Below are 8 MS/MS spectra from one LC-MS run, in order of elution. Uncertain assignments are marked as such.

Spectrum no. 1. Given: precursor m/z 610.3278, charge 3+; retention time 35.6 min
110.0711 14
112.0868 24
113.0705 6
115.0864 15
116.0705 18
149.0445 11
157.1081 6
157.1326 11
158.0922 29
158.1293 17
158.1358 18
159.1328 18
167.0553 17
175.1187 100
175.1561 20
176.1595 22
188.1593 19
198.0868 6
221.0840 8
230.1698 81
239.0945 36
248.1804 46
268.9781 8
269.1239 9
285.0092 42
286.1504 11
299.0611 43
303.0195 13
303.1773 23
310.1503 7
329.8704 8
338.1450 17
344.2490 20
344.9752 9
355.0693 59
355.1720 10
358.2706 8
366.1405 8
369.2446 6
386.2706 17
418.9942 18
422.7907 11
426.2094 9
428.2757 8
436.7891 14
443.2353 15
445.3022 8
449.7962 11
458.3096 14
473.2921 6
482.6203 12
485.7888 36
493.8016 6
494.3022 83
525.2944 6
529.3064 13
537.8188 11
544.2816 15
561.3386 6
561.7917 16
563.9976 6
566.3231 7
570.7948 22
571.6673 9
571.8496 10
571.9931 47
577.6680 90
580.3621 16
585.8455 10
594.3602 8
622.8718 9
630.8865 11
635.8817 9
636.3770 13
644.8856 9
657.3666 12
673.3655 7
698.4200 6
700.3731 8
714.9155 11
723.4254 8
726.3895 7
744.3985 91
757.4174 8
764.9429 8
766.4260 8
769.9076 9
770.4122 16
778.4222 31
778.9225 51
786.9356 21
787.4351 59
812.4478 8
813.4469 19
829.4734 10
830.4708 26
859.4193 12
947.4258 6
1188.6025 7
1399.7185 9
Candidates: {"(tmt)-RK(tmt)EDSLTAS(ph)QR": "strong, 95%"}
PTMs: a TMT 6/10/11-plex tag on the N-terminus, a TMT 6/10/11-plex tag on K2 and phosphorylation on S9
Backbone bonds with an ion: 8 of 10
Protein match: Small EDRK-rich factor 1 (SERF1A, O75920)
Location: 26-36
Measured neutral mass: 1827.962 Da
Residues the ladder does not order: K2-E3, A8-S9
Ion assignments: 175.1187 y1, 744.3985 y7-H3PO4, 577.6680 precursor-H3PO4^3, 494.3022 b4^2, 230.1698 whole tag, 485.7888 b4-NH3^2, 158.0922 y1-NH3, 112.0868 immonium R-NH3, 303.1773 y2, 386.2706 b1, 443.2353 y4-H3PO4, 544.2816 y5-H3PO4, 436.7891 b3^2, 636.3770 b7-NH3^2, 529.3064 b5-NH3^2, 657.3666 y6-H3PO4, 859.4193 y8-H3PO4, 714.9155 b9-H3PO4^2, 537.8188 b5^2, 286.1504 y2-NH3, 585.8455 b6-NH3^2, 635.8817 b7-H2O^2, 644.8856 b7^2, 594.3602 b6^2, 428.2757 b3-NH3^2, 673.3655 y10-H3PO4^2, 157.1081 y1-H2O

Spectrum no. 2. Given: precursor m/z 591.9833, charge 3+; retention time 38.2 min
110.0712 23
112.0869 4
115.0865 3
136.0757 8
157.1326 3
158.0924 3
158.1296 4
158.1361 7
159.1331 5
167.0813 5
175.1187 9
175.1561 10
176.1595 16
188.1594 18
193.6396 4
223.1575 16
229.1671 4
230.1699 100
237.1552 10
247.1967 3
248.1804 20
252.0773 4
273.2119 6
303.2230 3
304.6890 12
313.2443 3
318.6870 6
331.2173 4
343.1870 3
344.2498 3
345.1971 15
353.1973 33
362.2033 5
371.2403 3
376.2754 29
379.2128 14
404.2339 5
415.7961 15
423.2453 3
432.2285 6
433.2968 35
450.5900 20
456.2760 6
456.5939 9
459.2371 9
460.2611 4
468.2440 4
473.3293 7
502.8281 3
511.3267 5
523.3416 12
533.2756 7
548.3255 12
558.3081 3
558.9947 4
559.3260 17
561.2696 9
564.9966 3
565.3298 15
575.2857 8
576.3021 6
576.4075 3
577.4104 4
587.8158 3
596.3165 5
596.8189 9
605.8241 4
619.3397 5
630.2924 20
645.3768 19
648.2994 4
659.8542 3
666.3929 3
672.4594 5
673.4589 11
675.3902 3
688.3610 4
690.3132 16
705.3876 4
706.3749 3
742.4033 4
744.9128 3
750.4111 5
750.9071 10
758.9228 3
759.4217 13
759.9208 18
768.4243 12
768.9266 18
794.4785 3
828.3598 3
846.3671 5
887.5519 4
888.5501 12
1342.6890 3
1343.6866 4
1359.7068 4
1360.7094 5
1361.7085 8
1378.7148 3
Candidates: {"(tmt)-TEDDSS(ph)PK(tmt)K(tmt)": "moderate, 75%", "(tmt)-TEDDS(ph)SPK(tmt)K(tmt)": "very weak, 15%"}
Protein match: Monocarboxylate transporter 2 (SLC16A7, O60669)
Location: 214-222
Measured neutral mass: 1772.928 Da
Ion assignments (best match): 230.1699 whole tag, 376.2754 y1, 690.3132 b4, 415.7961 y3^2, 575.2857 b3, 846.3671 b6-H3PO4, 331.2173 b1, 460.2611 b2, 303.2230 a1

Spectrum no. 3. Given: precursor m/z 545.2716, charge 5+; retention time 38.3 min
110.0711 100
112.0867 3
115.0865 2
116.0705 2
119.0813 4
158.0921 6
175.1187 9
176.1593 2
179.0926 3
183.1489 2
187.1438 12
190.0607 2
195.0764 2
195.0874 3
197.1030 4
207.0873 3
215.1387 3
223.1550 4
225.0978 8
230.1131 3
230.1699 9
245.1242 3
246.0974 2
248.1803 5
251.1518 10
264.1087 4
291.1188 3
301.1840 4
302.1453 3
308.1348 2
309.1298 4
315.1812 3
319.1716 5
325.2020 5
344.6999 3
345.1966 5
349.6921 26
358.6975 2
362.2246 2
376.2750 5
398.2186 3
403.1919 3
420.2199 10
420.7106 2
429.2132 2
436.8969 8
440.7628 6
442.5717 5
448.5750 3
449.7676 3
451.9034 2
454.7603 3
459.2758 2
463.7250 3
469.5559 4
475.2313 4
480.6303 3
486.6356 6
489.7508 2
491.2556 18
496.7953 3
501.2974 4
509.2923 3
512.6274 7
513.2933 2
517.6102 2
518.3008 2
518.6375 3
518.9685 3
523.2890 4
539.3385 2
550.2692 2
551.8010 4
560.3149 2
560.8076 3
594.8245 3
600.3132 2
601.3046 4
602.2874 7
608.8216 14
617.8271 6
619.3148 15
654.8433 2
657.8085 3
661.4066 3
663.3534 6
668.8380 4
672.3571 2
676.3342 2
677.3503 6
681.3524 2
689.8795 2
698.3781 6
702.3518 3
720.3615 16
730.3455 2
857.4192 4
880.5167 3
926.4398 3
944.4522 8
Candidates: {"(tmt)-DRQS(ph)PLHGNHITISHTQATGSR": "very strong, 99%"}
PTMs: a TMT 6/10/11-plex tag on the N-terminus and phosphorylation on S4
Backbone bonds with an ion: 12 of 21
Protein match: Glucocorticoid-induced transcript 1 protein (GLCCI1, Q86VQ1)
Location: 255-276
Measured neutral mass: 2721.322 Da
Residues the ladder does not order: S4-N9, H10-I13, G20-S21
Ion assignments: 110.0711 immonium H, 349.6921 b4-H3PO4^2, 491.2556 y5, 720.3615 y7, 619.3148 y6, 608.8216 b9-H3PO4^2, 187.1438 IT-CO internal, 251.1518 b2^2, 420.2199 y4, 175.1187 y1, 230.1699 whole tag, 225.0978 SH internal, 944.4522 y9, 602.2874 y6-NH3, 698.3781 b4-H3PO4, 677.3503 b10-H3PO4^2, 158.0921 y1-NH3, 345.1966 b1, 319.1716 y3, 501.2974 b2, 857.4192 y8, 551.8010 b8-H3PO4^2, 523.2890 b7-H3PO4^2, 309.1298 HGN internal, 197.1030 SH-CO internal, 601.3046 y6-H2O, 657.8085 b9^2, 403.1919 y4-NH3, 454.7603 b6-H3PO4^2, 207.0873 SH-H2O internal, 112.0867 immonium R-NH3, 230.1131 TQ internal, 463.7250 y9-H2O^2, 195.0874 HG internal, 215.1387 IT internal, 702.3518 y7-H2O, 926.4398 y9-H2O, 302.1453 y3-NH3, 245.1242 y2-NH3, 398.2186 b5-H3PO4^2, 315.1812 b3^2, 429.2132 y8^2

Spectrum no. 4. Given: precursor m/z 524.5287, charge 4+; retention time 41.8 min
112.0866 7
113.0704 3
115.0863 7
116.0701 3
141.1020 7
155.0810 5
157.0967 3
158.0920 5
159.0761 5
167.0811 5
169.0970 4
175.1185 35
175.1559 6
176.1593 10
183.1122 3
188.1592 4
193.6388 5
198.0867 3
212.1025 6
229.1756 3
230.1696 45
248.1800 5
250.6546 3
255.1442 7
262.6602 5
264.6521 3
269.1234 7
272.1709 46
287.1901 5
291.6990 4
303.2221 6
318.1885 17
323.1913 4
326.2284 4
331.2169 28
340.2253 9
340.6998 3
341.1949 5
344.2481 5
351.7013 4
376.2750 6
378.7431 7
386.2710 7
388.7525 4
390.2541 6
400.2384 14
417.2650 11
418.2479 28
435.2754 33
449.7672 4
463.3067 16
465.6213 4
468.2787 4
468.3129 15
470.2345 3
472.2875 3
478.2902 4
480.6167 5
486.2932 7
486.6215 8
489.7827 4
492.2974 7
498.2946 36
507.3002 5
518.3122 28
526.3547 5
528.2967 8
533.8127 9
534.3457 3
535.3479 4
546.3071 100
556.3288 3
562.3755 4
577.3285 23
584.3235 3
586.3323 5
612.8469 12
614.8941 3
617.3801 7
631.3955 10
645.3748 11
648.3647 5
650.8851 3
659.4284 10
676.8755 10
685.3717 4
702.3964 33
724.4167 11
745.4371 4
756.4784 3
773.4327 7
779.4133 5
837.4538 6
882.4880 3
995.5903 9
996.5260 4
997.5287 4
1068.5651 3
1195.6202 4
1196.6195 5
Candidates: {"(tmt)-TSQVGAASAPAK(tmt)ES(ph)PR": "very strong, 99%"}
PTMs: a TMT 6/10/11-plex tag on the N-terminus, a TMT 6/10/11-plex tag on K12 and phosphorylation on S14
Backbone bonds with an ion: 8 of 15
Protein match: Treacle protein (TCOF1, Q13428)
Location: 368-383
Measured neutral mass: 2094.086 Da
Residues the ladder does not order: A7-S14
Ion assignments: 546.3071 b3, 272.1709 y2, 230.1696 whole tag, 498.2946 y7-H3PO4^2, 175.1185 y1, 702.3964 b5, 518.3122 a3, 418.2479 b2, 331.2169 b1, 577.3285 y9-H3PO4^2, 400.2384 b2-H2O, 612.8469 y10-H3PO4^2, 645.3748 b4, 676.8755 y12-H3PO4^2, 533.8127 y8-H3PO4^2, 528.2967 b3-H2O, 773.4327 b6, 112.0866 immonium R-NH3, 617.3801 a4, 255.1442 y2-NH3, 141.1020 AP-CO internal, 303.2221 a1, 390.2541 a2, 159.0761 AS internal, 158.0920 y1-NH3, 526.3547 PAK(tmt) internal, 648.3647 y11-H3PO4^2, 341.1949 y3-H3PO4, 449.7672 y6-H3PO4^2, 745.4371 a6, 169.0970 AP internal, 685.3717 b5-NH3, 470.2345 y4-H3PO4, 157.0967 VG internal

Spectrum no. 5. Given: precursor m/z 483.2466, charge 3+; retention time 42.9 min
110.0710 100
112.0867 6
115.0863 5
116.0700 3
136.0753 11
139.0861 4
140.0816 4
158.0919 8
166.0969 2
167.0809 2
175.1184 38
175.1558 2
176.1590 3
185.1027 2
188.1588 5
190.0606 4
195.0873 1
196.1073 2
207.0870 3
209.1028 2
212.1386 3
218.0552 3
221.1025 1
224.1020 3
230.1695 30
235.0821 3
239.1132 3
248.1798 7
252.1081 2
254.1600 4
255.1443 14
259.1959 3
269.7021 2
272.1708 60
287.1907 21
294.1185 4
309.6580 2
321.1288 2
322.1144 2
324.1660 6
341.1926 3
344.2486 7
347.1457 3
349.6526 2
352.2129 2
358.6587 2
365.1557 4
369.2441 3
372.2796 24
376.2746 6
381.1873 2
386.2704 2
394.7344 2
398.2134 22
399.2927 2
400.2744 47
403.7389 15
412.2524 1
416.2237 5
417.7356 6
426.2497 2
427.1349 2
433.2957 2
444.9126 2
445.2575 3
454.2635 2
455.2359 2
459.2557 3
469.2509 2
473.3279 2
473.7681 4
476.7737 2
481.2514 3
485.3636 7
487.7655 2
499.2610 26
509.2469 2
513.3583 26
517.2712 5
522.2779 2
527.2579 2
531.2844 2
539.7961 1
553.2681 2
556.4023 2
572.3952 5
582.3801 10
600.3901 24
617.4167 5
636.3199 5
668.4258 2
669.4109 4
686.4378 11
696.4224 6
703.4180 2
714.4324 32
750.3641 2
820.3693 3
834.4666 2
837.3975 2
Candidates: {"(tmt)-GLLSNHTGS(ph)PR": "very strong, 98%"}
PTMs: a TMT 6/10/11-plex tag on the N-terminus and phosphorylation on S9
Backbone bonds with an ion: 9 of 10
Protein match: Chromatin assembly factor 1 subunit A (CHAF1A, Q13111)
Location: 764-774
Measured neutral mass: 1446.718 Da
Residues the ladder does not order: G8-S9
Ion assignments: 110.0710 immonium H, 272.1708 y2, 400.2744 b2, 175.1184 y1, 714.4324 b5, 230.1695 whole tag, 499.2610 y5-H3PO4, 513.3583 b3, 600.3901 b4, 372.2796 a2, 398.2134 y4-H3PO4, 287.1907 b1, 255.1443 y2-NH3, 686.4378 a5, 582.3801 b4-H2O, 158.0919 y1-NH3, 485.3636 a3, 112.0867 immonium R-NH3, 696.4224 b5-H2O, 417.7356 b6-NH3^2, 572.3952 a4, 636.3199 y6-H3PO4, 254.1600 y2-H2O, 239.1132 HT internal, 259.1959 a1, 341.1926 y3-H3PO4, 252.1081 NH internal, 750.3641 y7-H3PO4, 834.4666 b6-NH3, 837.3975 y8-H3PO4, 476.7737 b7^2, 426.2497 b6^2, 539.7961 b9-H3PO4^2, 221.1025 HT-H2O internal

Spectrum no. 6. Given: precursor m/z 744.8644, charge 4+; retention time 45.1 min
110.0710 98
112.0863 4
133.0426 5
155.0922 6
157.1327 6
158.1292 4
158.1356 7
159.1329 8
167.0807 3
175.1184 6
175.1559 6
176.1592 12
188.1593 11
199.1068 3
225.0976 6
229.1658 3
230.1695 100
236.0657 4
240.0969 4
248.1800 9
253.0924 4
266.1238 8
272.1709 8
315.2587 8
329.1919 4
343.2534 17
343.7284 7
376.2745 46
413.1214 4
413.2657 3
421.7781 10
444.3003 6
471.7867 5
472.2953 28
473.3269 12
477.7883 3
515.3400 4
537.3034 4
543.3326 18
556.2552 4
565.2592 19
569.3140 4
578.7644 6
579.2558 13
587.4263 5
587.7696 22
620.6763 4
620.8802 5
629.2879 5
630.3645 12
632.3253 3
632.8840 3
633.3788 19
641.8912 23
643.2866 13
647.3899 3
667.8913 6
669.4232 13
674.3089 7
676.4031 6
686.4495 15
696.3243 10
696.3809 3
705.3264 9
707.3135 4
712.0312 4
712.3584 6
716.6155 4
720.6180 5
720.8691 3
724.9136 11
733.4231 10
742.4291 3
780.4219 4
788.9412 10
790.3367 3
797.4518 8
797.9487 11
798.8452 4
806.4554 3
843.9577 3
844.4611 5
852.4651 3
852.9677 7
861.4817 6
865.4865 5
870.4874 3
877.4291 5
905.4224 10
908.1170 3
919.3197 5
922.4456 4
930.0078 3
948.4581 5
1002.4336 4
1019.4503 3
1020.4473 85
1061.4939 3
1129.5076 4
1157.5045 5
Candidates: {"(tmt)-LEASDC(cam)DHQQNS(ph)PTLERPGRK(tmt)": "very strong, 98%"}
PTMs: a TMT 6/10/11-plex tag on the N-terminus, carbamidomethylation on C6, phosphorylation on S12 and a TMT 6/10/11-plex tag on K21
Backbone bonds with an ion: 13 of 20
Protein match: Nicotinamide/nicotinic acid mononucleotide adenylyltransferase 1 (NMNAT1, Q9HAN9)
Location: 106-126
Measured neutral mass: 2975.428 Da
Residues the ladder does not order: D5-C6, N11-S12, P13-E16, P18-R20
Ion assignments: 230.1695 whole tag, 110.0710 immonium H, 1020.4473 b7, 376.2745 y1, 472.2953 b2, 641.8912 y9^2, 633.3788 y9-NH3^2, 543.3326 b3, 343.2534 b1, 686.4495 y4, 669.4232 y4-NH3, 643.2866 b9^2, 579.2558 b8^2, 630.3645 b4, 797.9487 y12-H3PO4^2 13C, 421.7781 y5^2, 733.4231 y11-H3PO4^2, 905.4224 b6, 266.1238 HQ internal, 797.4518 y12-H3PO4^2, 315.2587 a1, 343.7284 y4^2, 225.0976 DH-CO internal, 676.4031 y10-H3PO4^2, 444.3003 a2, 861.4817 y13-H3PO4^2, 1157.5045 b8, 877.4291 a6, 133.0426 immonium C(cam), 112.0863 immonium R-NH3, 707.3135 b10^2, 1002.4336 b7-H2O, 798.8452 b12-H3PO4^2, 515.3400 a3, 253.0924 DH internal, 413.1214 C(cam)DH internal, 1129.5076 a8, 413.2657 y5-NH3^2, 930.0078 y14-H3PO4^2, 632.8840 y9-H2O^2, 199.1068 PT internal, 477.7883 y6-NH3^2

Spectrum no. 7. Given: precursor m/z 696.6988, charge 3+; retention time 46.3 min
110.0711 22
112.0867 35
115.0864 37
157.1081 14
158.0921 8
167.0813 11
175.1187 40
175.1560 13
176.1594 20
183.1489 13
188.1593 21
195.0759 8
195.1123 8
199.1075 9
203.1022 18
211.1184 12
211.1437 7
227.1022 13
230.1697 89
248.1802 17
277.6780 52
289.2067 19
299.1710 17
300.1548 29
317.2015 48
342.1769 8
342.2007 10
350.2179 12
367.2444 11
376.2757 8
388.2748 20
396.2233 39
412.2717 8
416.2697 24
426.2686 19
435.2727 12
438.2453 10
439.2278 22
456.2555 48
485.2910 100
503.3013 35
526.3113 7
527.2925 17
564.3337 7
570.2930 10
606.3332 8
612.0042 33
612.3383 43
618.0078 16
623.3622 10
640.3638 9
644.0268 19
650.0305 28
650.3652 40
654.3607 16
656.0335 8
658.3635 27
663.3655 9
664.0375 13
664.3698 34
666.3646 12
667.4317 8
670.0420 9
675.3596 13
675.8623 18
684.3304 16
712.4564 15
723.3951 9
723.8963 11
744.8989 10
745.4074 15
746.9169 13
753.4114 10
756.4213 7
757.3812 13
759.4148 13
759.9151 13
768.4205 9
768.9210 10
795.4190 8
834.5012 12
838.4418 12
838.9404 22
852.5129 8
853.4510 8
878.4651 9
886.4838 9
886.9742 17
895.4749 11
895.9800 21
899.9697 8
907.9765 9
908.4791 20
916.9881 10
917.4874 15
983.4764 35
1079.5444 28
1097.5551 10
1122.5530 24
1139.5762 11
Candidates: {"(tmt)-SVS(ph)PLRPETEARPPSR": "strong, 90%"}
PTMs: a TMT 6/10/11-plex tag on the N-terminus and phosphorylation on S3
Backbone bonds with an ion: 7 of 15
Protein match: Isoform 2 of Synaptopodin (SYNPO, Q8N3V7-2)
Location: 736-751
Measured neutral mass: 2087.075 Da
Residues the ladder does not order: P4-R6, P7-E10, A11-R12, P13-S15
Ion assignments: 485.2910 b3-H3PO4, 230.1697 whole tag, 317.2015 b1, 456.2555 y4, 175.1187 y1, 112.0867 immonium R-NH3, 1122.5530 y10-NH3, 416.2697 b2, 439.2278 y4-NH3, 388.2748 a2, 426.2686 b6-H3PO4^2, 289.2067 a1, 684.3304 PETEAR internal, 654.3607 b10-H3PO4^2, 745.4074 y13-NH3^2 13C, 157.1081 y1-H2O, 664.0375 precursor-H3PO4^3, 666.3646 y6-NH3, 367.2444 PLR internal, 895.4749 y8-H2O, 1139.5762 y10, 438.2453 y4-H2O, 570.2930 y10^2, 744.8989 y13-NH3^2, 342.2007 y6^2, 753.4114 y13^2, 342.1769 y3-NH3, 158.0921 y1-NH3

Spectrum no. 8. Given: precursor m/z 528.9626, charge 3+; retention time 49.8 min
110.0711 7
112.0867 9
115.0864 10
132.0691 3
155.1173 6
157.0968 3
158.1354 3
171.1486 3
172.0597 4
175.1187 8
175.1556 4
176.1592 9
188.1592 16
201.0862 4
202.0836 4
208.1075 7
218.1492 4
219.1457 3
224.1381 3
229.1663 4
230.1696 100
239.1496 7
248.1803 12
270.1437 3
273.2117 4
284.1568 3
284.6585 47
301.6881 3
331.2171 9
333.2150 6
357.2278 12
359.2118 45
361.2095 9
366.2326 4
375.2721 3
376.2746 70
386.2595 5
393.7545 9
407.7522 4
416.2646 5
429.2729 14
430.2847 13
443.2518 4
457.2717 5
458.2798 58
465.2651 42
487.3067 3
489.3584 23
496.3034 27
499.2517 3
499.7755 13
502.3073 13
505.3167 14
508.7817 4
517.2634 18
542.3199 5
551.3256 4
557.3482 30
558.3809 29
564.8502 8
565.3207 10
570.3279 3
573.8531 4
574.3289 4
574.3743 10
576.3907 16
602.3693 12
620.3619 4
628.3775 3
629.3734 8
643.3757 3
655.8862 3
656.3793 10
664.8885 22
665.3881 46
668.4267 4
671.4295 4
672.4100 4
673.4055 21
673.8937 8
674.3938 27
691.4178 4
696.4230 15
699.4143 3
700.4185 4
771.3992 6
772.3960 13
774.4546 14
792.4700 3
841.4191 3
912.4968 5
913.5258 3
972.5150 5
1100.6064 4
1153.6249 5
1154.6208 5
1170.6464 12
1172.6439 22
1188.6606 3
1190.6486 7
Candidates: {"(tmt)-EVVRTDS(ph)LK(tmt)": "strong, 95%", "(tmt)-EVVRT(ph)DSLK(tmt)": "very weak, 5%"}
PTMs: a TMT 6/10/11-plex tag on the N-terminus, phosphorylation on S7 and a TMT 6/10/11-plex tag on K9
Backbone bonds with an ion: 8 of 8
Measured neutral mass: 1583.866 Da
Residues the ladder does not order: none
Ion assignments (best match): 230.1696 whole tag, 376.2746 y1, 458.2798 b2, 359.2118 b1, 465.2651 b6^2, 557.3482 b3, 558.3809 y3-H3PO4, 496.3034 precursor-H3PO4^3, 489.3584 y2, 673.4055 y4-H3PO4, 696.4230 b4-NH3, 774.4546 y5-H3PO4, 430.2847 a2, 499.7755 b7-H3PO4^2, 357.2278 b4^2, 112.0867 immonium R-NH3, 331.2171 a1, 564.8502 y8-H3PO4^2, 912.4968 b6-NH3, 407.7522 b5^2

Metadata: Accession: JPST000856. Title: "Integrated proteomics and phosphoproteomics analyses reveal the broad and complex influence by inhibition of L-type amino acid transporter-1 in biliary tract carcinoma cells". The material is from Homo sapiens. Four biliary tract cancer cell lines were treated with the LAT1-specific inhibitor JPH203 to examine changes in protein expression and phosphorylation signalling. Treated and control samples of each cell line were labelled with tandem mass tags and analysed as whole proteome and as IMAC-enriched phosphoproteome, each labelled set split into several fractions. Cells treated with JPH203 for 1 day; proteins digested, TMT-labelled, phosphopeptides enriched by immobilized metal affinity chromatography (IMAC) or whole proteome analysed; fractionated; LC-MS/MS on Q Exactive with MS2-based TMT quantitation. Experimental condition: strain: KKU-100; material: biliary tract cancer cells; extract: IMAC phosphopeptide enrichment. Enzymatic digestion was performed using trypsin. The instrument was Q Exactive.